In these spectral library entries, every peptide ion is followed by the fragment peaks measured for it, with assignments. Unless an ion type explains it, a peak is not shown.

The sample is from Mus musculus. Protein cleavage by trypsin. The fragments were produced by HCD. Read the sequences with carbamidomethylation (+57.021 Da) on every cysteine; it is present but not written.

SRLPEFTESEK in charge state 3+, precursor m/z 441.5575
  102.055|11 E immonium
  120.081|100 F immonium
  129.102|61 y1-H2O
  130.086|23 y1-NH3
  147.113|45 y1
  227.112|13 b2-NH3
  244.139|15 b2
  258.146|10 y2-H2O
  329.229|10 a3
  357.223|43 b3
  363.187|26 y3
  474.216|9 y4-H2O
  492.228|16 y4
  555.322|16 a5
  583.318|61 b5
  593.279|40 y5
  740.340|13 y6
Chance of being right: 99%

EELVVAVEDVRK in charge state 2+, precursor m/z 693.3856
  102.055|13 a1
  129.102|100 y1-H2O
  130.087|15 y1-NH3
  147.113|29 y1
  231.097|12 a2
  259.092|50 b2
  354.166|22 b3-H2O
  372.176|52 b3
  402.283|28 y3
  453.234|11 b4-H2O
  471.244|23 b4
  646.350|18 y5
  745.418|28 y6
  816.459|59 y7
  915.525|78 y8
Chance of being right: 99%

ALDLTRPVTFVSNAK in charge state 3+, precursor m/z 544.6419
  120.081|15 F immonium
  129.102|15 y1-H2O
  130.087|7 y1-NH3
  147.113|16 y1
  157.134|94 a2
  185.129|28 b2
  201.123|13 y2-NH3
  218.150|13 y2
  229.117|9 internal LD
  300.155|15 b3
  315.166|4 y3-NH3
  332.193|7 y3
  402.202|6 y4-NH3
  419.224|16 y4
  518.293|8 y5
  559.815|6 y10++
  610.343|21 y11++
  665.361|5 y6
  666.885|28 y12++
  715.387|7 y13-H2O++
  715.893|10 y13-H2O++ M+1
  724.399|100 y13++
  766.406|6 y7
Chance of being right: 99%

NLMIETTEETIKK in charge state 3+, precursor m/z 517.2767
  129.102|43 y1-H2O
  130.086|36 y1-NH3
  147.113|29 y1
  200.139|100 a2
  228.134|26 b2
  275.206|14 y2
  359.175|12 b3
  475.266|8 y8++
  489.344|11 y4
  530.778|15 y9-H2O++
  539.784|15 y9++
  596.326|12 y10++
  661.847|11 y11++
  747.424|13 y6
  848.476|16 y7
  949.515|29 y8
  1078.560|33 y9
Chance of being right: 99%